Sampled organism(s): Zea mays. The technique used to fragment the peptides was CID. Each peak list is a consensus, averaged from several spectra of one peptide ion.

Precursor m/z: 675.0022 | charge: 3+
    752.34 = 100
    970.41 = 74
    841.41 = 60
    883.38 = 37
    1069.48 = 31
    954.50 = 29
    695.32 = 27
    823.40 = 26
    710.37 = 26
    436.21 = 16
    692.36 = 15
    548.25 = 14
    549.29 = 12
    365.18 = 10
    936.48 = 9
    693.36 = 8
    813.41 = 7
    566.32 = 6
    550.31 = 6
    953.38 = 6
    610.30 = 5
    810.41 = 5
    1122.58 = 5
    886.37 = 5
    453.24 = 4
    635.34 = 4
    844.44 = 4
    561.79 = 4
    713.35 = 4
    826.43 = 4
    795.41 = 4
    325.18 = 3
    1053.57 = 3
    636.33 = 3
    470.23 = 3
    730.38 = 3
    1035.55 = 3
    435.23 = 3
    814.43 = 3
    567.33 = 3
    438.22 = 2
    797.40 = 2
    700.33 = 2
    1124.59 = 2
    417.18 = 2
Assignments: y6 at 752.34 | y8 at 970.41 | b9 at 841.41 | y7 at 883.38 | y9 at 1069.48 | b10 at 954.50 | y5 at 695.32 | b9-H2O at 823.40 | b8 at 710.37 | b5-NH3 at 436.21 | b8-H2O at 692.36 | y4 at 548.25 | b6-NH3 at 549.29 | b4-NH3 at 365.18 | b10-H2O at 936.48 | b8-H2O 13C at 693.36 | a9 at 813.41 | b6 at 566.32 | b6-NH3 13C at 550.31 | y8-NH3 at 953.38 | b12-H2O at 1122.58 | b5 at 453.24 | b7-H2O at 635.34 | b3 at 325.18 | b11 at 1053.57 | b11-H2O at 1035.55 | b5-H2O at 435.23 | a9 13C at 814.43 | b6 13C at 567.33 | y3-NH3 at 417.18
Sequence: QPVGAISGMIVSMGFNC(cam)VR
Probability correct: 0.99
Elemental formula: C86H143N25O25S3 | Bonds covered: 11 of 18 | Stretches of unproven order: Q1-V3, G4-A5, S7-G8, N16-R19